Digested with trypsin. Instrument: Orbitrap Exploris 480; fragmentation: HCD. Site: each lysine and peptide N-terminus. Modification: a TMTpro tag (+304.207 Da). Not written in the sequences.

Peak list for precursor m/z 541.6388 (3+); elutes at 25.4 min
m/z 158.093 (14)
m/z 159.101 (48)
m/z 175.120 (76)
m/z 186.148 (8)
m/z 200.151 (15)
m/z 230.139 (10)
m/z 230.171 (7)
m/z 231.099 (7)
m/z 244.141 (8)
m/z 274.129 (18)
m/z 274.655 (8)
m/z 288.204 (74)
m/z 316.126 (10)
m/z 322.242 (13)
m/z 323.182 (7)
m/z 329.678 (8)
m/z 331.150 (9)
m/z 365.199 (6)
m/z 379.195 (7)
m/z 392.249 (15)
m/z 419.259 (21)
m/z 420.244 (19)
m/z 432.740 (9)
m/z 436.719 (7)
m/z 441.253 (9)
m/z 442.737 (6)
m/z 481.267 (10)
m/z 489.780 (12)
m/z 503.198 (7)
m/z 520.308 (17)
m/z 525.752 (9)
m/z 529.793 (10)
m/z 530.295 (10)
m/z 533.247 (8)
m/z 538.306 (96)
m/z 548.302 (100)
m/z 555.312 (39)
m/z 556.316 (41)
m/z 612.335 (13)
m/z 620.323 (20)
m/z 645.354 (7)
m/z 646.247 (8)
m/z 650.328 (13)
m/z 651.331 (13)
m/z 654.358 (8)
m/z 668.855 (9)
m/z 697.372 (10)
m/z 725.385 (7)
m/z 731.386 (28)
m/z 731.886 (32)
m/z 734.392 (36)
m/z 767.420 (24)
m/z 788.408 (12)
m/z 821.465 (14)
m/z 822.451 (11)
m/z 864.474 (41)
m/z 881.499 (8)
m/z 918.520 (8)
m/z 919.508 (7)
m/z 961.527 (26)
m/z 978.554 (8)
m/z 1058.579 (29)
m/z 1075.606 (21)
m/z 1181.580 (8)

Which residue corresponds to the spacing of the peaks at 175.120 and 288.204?
Gap: 113.084 | Match: leucine or isoleucine (L/I) | Residue mass: 113.084

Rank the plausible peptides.
1. NEPPPPRNELR (99%)

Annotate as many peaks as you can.
175.120 y1, 288.204 y2, 881.499 y7, 441.253 y7^2, 978.554 y8, 489.780 y8^2, 1075.606 y9, 538.306 y9^2, 419.259 b1, 548.302 b2, 645.354 b3, 158.093 y1-NH3, 767.420 y6-NH3, 864.474 y7-NH3, 432.740 y7-NH3^2, 961.527 y8-NH3, 481.267 y8-NH3^2, 1058.579 y9-NH3, 529.793 y9-NH3^2, 530.295 b2-H2O, 725.385 b4-NH3, 520.308 a2

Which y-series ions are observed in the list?
y1, y2, y7, y8 and y9.